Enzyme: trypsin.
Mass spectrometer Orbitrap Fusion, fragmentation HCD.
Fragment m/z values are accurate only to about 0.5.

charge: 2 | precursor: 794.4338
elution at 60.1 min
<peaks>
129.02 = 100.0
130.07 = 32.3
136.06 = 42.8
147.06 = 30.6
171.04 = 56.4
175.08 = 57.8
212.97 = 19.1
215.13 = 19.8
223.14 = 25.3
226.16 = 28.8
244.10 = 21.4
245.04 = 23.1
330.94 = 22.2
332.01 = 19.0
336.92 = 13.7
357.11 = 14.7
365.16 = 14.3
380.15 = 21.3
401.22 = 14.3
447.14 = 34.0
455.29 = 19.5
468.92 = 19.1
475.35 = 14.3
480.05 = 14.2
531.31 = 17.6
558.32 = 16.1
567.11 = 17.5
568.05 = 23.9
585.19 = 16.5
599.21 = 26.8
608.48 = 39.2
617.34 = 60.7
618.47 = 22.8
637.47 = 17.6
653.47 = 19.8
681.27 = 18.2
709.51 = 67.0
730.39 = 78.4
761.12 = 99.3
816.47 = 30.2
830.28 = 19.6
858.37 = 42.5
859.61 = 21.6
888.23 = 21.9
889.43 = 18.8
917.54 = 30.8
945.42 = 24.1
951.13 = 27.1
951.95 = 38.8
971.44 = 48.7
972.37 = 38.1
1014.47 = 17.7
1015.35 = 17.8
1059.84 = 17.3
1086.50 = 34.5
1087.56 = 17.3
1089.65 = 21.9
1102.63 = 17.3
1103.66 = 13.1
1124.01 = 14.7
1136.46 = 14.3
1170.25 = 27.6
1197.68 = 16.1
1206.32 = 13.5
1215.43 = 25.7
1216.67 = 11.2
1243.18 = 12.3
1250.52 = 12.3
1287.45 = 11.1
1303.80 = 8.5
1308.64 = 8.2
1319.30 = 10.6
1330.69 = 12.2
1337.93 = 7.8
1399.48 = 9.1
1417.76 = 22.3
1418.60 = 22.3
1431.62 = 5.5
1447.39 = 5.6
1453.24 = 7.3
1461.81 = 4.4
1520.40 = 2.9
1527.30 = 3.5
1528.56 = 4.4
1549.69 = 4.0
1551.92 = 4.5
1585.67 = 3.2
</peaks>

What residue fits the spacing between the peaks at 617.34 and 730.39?
It works out to 113.05, which fits leucine or isoleucine (L/I) (residue mass 113.08).

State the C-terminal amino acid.
The residue is arginine (R).

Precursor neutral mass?
1586.853 Da = 2 × (m/z − 1.00728).

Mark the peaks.
171.04	b2+
175.08	y1+
401.22	y3+
599.21	b6-H2O+ or y5-H2O+
608.48	y10++
617.34	y5+
618.47	y5+ isotope
709.51	y12++
730.39	y6+
858.37	y7+ or b8+
971.44	y8+ or b9+
1086.50	y9+
1087.56	y9+ isotope
1197.68	y10-H2O+
1215.43	y10+
1330.69	y11+
1417.76	y12+
1418.60	y12+ isotope

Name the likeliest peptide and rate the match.
VASDEDLKLSELLR
P(correct): 99%
Lower-ranked matches: n/a

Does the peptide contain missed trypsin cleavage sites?
1 left uncut: after K8.

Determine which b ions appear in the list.
b2.

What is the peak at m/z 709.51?
Ion y12++ is the peak at m/z 709.51: the last 12 residues (SDEDLKLSELLR), charge 2+.